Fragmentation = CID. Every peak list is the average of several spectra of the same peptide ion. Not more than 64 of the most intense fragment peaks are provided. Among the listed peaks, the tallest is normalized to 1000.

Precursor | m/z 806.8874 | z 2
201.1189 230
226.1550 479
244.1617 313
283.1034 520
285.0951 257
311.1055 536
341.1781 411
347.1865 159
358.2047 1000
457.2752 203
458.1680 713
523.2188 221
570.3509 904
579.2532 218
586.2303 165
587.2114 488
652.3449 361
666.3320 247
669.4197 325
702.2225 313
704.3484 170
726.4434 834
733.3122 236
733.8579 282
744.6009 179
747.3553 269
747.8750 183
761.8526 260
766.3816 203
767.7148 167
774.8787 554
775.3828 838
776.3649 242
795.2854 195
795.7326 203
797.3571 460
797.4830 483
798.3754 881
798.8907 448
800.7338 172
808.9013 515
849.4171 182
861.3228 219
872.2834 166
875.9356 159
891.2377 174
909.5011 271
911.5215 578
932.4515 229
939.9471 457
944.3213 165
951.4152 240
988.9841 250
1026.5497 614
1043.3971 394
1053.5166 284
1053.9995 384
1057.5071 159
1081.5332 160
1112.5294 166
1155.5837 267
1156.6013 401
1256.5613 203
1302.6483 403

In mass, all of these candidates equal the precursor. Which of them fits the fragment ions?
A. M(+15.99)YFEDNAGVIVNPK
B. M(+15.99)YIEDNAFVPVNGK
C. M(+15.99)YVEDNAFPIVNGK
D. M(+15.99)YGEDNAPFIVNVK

Answer: A

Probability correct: 0.99
Explained peaks: 244.1617 y2; 358.2047 y3; 457.2752 y4; 570.3509 y5; 669.4197 y6; 726.4434 y7; 797.4830 y8; 911.5215 y9; 1026.5497 y10; 1155.5837 y11; 1302.6483 y12; 311.1055 b2; 458.1680 b3; 587.2114 b4; 702.2225 b5; 944.3213 b8; 1043.3971 b9; 226.1550 y2-H2O; 341.1781 y3-NH3; 523.2188 b4-CH4SO; 283.1034 a2; 774.8787 prec-CH4SO++; 798.3754 prec-NH3++; 775.3828 prec-CH4SO++ isotope; 798.8907 prec-NH3++ isotope